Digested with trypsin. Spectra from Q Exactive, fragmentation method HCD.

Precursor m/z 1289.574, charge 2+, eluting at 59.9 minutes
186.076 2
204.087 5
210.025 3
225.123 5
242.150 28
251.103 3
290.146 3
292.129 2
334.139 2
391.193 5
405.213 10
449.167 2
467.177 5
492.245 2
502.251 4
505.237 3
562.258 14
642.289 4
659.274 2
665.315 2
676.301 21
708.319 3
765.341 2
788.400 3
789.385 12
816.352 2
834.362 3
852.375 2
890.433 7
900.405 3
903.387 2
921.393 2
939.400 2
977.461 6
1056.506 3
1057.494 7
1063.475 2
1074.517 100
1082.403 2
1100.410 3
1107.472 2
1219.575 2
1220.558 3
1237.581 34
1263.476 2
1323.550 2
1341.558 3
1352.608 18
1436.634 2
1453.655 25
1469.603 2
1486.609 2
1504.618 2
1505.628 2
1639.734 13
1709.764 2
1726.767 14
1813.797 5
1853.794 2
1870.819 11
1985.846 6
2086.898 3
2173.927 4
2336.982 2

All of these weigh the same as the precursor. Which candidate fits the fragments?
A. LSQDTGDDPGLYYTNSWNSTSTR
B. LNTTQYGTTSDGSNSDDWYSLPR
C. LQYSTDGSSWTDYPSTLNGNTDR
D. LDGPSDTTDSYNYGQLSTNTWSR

C; LQYSTDGSSWTDYPSTLNGNTDR. Counting the matched b and y ions gives 1 for A, 0 for B, 29 for C and 1 for D.

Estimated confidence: 99%
Annotated peaks: [(290.146, "y2"), (391.193, "y3"), (505.237, "y4"), (562.258, "y5"), (676.301, "y6"), (789.385, "y7"), (890.433, "y8"), (977.461, "y9"), (1074.517, "y10"), (1237.581, "y11"), (1352.608, "y12"), (1453.655, "y13"), (1639.734, "y14"), (1726.767, "y15"), (1813.797, "y16"), (1870.819, "y17"), (1985.846, "y18"), (2086.898, "y19"), (2173.927, "y20"), (2336.982, "y21"), (242.150, "b2"), (405.213, "b3"), (492.245, "b4"), (708.319, "b6"), (765.341, "b7"), (852.375, "b8"), (939.400, "b9"), (1341.558, "b12"), (1504.618, "b13"), (659.274, "y6-NH3"), (1056.506, "y10-H2O"), (1057.494, "y10-NH3"), (1219.575, "y11-H2O"), (1220.558, "y11-NH3"), (1436.634, "y13-NH3"), (1853.794, "y17-NH3"), (225.123, "b2-NH3"), (834.362, "b8-H2O"), (921.393, "b9-H2O"), (1107.472, "b10-H2O"), (1323.550, "b12-H2O"), (1486.609, "b13-H2O"), (251.103, "int YS"), (292.129, "int QY"), (467.177, "int YSTD"), (1505.628, "b13 M+1")]